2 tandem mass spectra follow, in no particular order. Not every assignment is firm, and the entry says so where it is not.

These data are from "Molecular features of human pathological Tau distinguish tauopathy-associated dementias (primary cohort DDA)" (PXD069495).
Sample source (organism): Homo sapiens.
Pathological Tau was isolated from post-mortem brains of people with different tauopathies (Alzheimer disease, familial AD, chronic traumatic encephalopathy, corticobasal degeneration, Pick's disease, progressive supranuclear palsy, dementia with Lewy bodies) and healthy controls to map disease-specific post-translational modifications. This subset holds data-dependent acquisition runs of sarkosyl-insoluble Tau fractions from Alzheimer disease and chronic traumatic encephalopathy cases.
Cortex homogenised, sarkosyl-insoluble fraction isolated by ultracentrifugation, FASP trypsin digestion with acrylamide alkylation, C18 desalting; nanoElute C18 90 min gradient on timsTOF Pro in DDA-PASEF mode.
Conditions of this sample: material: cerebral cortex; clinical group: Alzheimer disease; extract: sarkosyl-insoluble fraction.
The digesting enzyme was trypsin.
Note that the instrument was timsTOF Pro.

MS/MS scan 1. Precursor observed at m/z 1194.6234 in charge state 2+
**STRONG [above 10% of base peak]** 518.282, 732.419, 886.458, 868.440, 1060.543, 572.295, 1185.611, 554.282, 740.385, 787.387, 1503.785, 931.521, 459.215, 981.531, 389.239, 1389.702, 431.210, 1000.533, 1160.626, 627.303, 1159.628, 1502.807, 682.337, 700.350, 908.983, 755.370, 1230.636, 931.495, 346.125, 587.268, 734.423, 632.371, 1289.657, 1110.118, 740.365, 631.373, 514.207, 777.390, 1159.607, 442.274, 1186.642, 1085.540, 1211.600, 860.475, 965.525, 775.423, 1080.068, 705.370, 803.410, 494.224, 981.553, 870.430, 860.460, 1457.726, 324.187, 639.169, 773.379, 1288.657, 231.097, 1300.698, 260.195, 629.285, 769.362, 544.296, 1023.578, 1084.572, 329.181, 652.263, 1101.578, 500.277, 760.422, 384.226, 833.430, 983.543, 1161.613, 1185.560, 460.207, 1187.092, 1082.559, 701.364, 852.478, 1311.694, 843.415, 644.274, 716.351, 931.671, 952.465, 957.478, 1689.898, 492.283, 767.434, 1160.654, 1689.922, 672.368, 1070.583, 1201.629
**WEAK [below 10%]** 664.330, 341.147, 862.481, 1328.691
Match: TEDLIQSVLTEVEAQTIEELK
Est. probability: 99%
Modified residues: none | Mass error: +0.1 ppm | Source protein: 1-phosphatidylinositol 4,5-bisphosphate phosphodiesterase beta-1 (PLCB1, Q9NQ66)
Fragment ions: {"518.282": "y4", "732.419": "y6", "886.458": "b8", "868.440": "b8-H2O", "1060.543": "y9", "572.295": "b5", "1185.611": "precursor-H2O++", "554.282": "b5-H2O", "787.387": "b7", "931.521": "y8", "459.215": "b4", "981.531": "b9-H2O", "389.239": "y3", "1389.702": "y12", "1160.626": "y10 iso1", "1159.628": "y10", "1502.807": "y13", "682.337": "b6-H2O", "700.350": "b6", "908.983": "y16++", "346.125": "b3", "1289.657": "y11 iso1", "631.373": "y5", "1211.600": "b11-H2O", "860.475": "y7", "965.525": "y17++", "1457.726": "b13", "1288.657": "y11", "231.097": "b2", "1300.698": "a12", "260.195": "y2", "769.362": "b7-H2O", "544.296": "a5", "329.181": "IQS internal", "500.277": "y4-H2O", "1082.559": "b10-H2O", "1311.694": "b12-NH3", "1070.583": "y19-H2O++", "1328.691": "b12"}

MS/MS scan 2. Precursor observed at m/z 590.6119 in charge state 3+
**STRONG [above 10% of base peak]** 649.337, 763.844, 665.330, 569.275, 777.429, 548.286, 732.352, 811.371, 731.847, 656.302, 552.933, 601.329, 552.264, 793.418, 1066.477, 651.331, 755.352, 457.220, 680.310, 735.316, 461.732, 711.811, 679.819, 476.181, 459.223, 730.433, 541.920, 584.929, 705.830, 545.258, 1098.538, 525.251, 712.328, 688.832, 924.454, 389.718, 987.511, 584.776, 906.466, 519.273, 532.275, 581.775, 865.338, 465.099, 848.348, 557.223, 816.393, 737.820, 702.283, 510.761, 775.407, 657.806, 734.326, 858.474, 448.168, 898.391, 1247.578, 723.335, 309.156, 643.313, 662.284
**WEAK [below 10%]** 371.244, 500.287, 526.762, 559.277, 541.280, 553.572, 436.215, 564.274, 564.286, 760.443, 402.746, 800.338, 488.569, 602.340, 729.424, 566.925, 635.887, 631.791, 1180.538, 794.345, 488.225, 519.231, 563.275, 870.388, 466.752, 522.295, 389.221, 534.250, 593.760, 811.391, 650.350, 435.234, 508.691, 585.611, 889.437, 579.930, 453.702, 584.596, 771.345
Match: DKSQMEEEKTEM[+15.9949]IR
Est. probability: 70%
Alternative assignments: DKSQM[+15.9949]EEEKTEMIR (prob. 30%)
Positional isomers that this scan does not fully resolve.
Source protein: 1-phosphatidylinositol 4,5-bisphosphate phosphodiesterase beta-1 (PLCB1, Q9NQ66)
Fragment ions for the leading candidate: {"763.844": "y12++", "665.330": "y5", "569.275": "precursor-CH4SO+++", "732.352": "y12-CH4SO++ iso1", "731.847": "y12-CH4SO++", "656.302": "y10++", "601.329": "y5-CH4SO", "552.264": "y13+++", "793.418": "y6", "461.732": "y7++", "711.811": "y11-NH3++", "476.181": "SQME internal", "459.223": "b4", "584.929": "precursor-NH3+++", "987.511": "y8-CH4SO", "581.775": "y9-H2O++", "848.348": "b7", "702.283": "b6-NH3", "775.407": "y6-H2O", "858.474": "y7-CH4SO", "564.286": "y4", "729.424": "y6-CH4SO", "1180.538": "y9", "435.234": "y3", "584.596": "precursor-H2O+++"}